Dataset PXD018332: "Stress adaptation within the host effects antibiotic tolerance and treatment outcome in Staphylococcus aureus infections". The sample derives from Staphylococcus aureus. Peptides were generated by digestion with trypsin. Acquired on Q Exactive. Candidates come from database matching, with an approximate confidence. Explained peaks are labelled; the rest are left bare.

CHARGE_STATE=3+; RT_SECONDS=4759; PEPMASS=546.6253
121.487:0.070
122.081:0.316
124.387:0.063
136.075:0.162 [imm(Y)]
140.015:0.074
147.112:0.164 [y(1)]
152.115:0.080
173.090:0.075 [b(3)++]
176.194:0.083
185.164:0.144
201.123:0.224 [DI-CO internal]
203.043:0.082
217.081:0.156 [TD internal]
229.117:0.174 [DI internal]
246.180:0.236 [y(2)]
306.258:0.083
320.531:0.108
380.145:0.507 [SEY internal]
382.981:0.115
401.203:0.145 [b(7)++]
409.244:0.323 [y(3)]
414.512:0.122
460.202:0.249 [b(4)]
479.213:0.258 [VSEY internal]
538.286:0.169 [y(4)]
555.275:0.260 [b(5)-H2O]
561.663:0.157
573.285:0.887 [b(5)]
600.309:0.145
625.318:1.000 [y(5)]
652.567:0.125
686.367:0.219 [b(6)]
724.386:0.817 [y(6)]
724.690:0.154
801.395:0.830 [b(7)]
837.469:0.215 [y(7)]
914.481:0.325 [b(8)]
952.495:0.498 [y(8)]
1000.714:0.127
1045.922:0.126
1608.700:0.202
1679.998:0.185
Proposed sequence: DKTDILDLVSEYVK, probability 0.99
Elemental formula: C73H120N16O26
Mass error: -1.2 ppm
Bonds covered: 11 of 13
Precursor neutral mass: 1636.854 Da
Order not fixed by the main ion series: D1-T3